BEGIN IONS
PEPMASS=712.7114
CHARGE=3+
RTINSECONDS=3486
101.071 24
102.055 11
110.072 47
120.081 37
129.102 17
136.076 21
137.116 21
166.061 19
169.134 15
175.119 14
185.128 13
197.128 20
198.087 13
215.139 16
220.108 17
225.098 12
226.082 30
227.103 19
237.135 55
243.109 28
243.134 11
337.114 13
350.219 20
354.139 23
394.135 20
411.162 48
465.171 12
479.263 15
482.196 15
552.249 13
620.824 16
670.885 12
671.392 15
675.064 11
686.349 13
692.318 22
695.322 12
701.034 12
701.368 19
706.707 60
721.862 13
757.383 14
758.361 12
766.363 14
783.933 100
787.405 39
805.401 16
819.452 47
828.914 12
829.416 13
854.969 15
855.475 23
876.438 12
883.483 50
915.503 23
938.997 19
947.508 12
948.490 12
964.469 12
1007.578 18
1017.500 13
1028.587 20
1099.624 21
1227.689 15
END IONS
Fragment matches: 175.119 -> y1 | 787.405 -> y6 | 915.503 -> y7 | 1028.587 -> y8 | 1099.624 -> y9 | 1227.689 -> y10 | 670.885 -> y11^2 | 783.933 -> y13^2 | 819.452 -> y14^2 | 854.969 -> y15^2 | 883.483 -> y16^2 | 947.508 -> y17^2 | 243.109 -> b2 | 938.997 -> y17-NH3^2 | 225.098 -> b2-H2O | 226.082 -> b2-NH3 | 354.139 -> b3-NH3 | 411.162 -> b4-NH3 | 482.196 -> b5-NH3 | 552.249 -> b6-H2O | 101.071 -> a1 | 706.707 -> p-H2O^3 | 185.128 -> int AL | 215.139 -> int EI-CO | 227.103 -> int PE | 243.134 -> int EI | 102.055 -> immonium E | 671.392 -> y11^2 13C | 855.475 -> y15^2 13C
Sequence: QNQGAAPEIQALKNQLQER
ID confidence: secure
Modified residues: none
Calculated monoisotopic mass: 2135.1083 Da
Explained intensity: 54%
Cleavages seen: 12 of 18
Protein's organism: Homo sapiens
Order not shown by the fragments: Q1-N2, P7-E8, N14-E18

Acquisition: Taxon: Homo sapiens. The sample: extract: whole proteome; method: triplex SILAC (light/medium/heavy), basic reversed-phase fractionation, Q Exactive; silac mix: light DMSO, medium lenalidomide 1 uM, heavy lenalidomide 10 uM; fraction: 03. Protein digestion was performed with trypsin. Spectra were acquired by HCD fragmentation.